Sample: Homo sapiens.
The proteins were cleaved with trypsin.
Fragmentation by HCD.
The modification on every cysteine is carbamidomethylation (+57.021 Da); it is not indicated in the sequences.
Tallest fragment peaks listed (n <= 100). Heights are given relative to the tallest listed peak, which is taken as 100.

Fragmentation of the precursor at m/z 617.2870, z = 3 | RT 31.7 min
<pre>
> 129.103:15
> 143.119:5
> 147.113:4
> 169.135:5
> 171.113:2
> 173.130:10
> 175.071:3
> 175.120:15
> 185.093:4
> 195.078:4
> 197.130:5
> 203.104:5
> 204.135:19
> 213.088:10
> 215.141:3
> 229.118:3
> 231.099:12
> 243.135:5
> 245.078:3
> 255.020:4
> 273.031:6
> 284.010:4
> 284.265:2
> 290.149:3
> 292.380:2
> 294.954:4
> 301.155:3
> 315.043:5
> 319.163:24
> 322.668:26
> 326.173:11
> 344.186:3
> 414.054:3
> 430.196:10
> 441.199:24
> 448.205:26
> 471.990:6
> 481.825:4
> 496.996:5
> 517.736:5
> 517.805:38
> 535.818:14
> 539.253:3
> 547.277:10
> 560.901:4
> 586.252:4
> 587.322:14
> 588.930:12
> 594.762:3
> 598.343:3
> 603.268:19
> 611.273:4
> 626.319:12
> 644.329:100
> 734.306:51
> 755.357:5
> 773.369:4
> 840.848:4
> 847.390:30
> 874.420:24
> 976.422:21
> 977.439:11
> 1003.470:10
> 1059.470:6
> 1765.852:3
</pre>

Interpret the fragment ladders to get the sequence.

Taking the precursor at m/z 617.2870 with its charge of 3+, we get a neutral mass of 1848.839 Da.

Series: y; read from: C-terminus; start: water plus a proton (19.018):
y1 147.113: +128.095 = K
y2 204.135: +57.022 = G
y3 319.163: +115.028 = D
y4 448.205: +129.042 = E
y5 547.277: +99.072 = V
y6 644.329: +97.052 = P
y7 773.369: +129.040 = E
y8 874.420: +101.051 = T
y9 1003.470: +129.050 = E
The gap from the last y ion to the whole peptide (MH+) is 846.38, which corresponds to residues left unassigned

b ladder as read from the N-terminus, with a proton (1.007) as the base:
b? 603.268: +602.261 = residues left unassigned
b? 734.306: +131.038 = M
b? 847.390: +113.084 = L/I

Combined: [gap 602.261]MLETEPVEDGK. These steps give only the mass of each gap. L stands for leucine or isoleucine, which have the same mass.

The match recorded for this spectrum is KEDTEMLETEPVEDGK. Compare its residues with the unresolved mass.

602.261: KEDTE, 602.255 by calculation
The whole peptide comes to 1848.830 Da, against 1848.839 measured.

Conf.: near certain
Fragment annotation: 147.113 -> y1+ +K, 204.135 -> y2+ +G, 319.163 -> y3+ +D, 448.205 -> y4+ +E, 547.277 -> y5+ +V, 644.329 -> y6+ +P, 322.668 -> y6++, 773.369 -> y7+ +E, 874.420 -> y8+ +T, 1003.470 -> y9+ +E, 603.268 -> b5+, 734.306 -> b6+ +M, 847.390 -> b7+ +L, 129.103 -> y1-H2O+, 301.155 -> y3-H2O+, 430.196 -> y4-H2O+, 626.319 -> y6-H2O+, 755.357 -> y7-H2O+, 1059.470 -> b9-H2O+, 594.762 -> b10-H2O++, 169.135 -> internal PV-CO, 197.130 -> internal PV, 203.104 -> internal TE-CO, 213.088 -> internal TE-H2O, 215.141 -> internal LE-CO, 229.118 -> internal VE, 231.099 -> internal TE, 243.135 -> internal LE, 245.078 -> internal ED, 326.173 -> internal EPV, 344.186 -> internal LET, 441.199 -> internal PVED